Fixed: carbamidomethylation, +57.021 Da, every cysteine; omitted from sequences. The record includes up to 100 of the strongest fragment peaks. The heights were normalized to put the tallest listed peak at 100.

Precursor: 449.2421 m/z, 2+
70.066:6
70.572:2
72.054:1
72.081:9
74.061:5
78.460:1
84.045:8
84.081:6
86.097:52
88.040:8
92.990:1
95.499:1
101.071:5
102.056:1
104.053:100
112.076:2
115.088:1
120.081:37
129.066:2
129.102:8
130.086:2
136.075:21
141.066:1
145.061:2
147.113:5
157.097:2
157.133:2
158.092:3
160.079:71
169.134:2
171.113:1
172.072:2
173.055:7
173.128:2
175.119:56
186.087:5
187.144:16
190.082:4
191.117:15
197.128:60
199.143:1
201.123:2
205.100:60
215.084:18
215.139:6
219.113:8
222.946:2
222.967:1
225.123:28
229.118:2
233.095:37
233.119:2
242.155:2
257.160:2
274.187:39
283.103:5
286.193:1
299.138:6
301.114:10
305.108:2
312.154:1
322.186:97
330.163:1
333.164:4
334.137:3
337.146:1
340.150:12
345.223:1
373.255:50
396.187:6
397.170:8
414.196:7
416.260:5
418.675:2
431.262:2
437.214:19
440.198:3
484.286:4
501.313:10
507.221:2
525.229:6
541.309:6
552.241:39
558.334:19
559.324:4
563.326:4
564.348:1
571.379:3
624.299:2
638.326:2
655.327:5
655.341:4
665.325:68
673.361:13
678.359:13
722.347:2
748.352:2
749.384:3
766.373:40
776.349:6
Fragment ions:
  175.119 y1 +R
  274.187 y2 +V
  373.255 y3 +V
  501.313 y4 +Q
  558.334 y5 +G
  673.361 y6 +D
  225.123 b2 +(-17.03)-QL
  340.150 b3 +D
  397.170 b4 +G
  525.229 b5 +Q
  624.299 b6 +V
  158.092 y1-NH3
  257.160 y2-NH3
  484.286 y4-NH3
  541.309 y5-NH3
  507.221 b5-H2O
  84.045 a1
  197.128 a2
  312.154 a3
  301.114 internal DGQ
  414.196 internal LDGQ
  72.081 V immonium
  86.097 L/I immonium
  88.040 D immonium
  101.071 Q immonium
Matches:
1. (-17.03)-QLDGQVVR (99%)
Intensity explained: 34%
Backbone bonds with an ion: 6 of 7
Neutral mass: 896.470 Da
Residues whose order the peaks leave open: Q1-L2

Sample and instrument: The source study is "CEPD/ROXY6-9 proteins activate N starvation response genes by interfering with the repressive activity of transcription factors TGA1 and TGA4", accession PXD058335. The sample is from Arabidopsis thaliana. Experimental condition: strain: Col-0; material: root; treatment: biotin 150 µM, 1 h; extract: streptavidin pull-down of biotinylated proteins. Digestion of the proteins employed trypsin. Instrument: Q Exactive HF. These are deconvoluted peaks, so an ion of higher charge, the precursor included, can appear at its 1+ m/z.